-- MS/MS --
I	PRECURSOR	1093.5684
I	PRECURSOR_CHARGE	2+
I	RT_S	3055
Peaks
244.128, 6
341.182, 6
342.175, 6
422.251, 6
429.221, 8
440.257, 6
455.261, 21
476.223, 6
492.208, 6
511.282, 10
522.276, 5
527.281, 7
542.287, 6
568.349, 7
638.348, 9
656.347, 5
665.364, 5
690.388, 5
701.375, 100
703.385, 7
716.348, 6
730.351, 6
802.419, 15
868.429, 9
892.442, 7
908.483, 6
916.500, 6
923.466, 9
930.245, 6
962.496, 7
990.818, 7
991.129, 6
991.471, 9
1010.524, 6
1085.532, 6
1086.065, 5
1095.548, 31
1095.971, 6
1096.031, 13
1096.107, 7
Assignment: NNLIISGMGGVNTLTPPAFNR 90%
Modifications: none
Theoretical neutral mass: 2185.1314 Da
Neutral mass: 2185.122 Da
Peak identities: 701.375 y6, 455.261 b4, 802.419 y7, 638.348 b6-NH3, 568.349 b5, 342.175 b3

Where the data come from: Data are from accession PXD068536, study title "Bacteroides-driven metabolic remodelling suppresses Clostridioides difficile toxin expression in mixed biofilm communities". The analysed material came from Phocaeicola dorei CL02T00C15. Experimental condition: strain: CL02T00C15; medium: SAB+ broth. Digested with trypsin. Recorded on timsTOF Pro.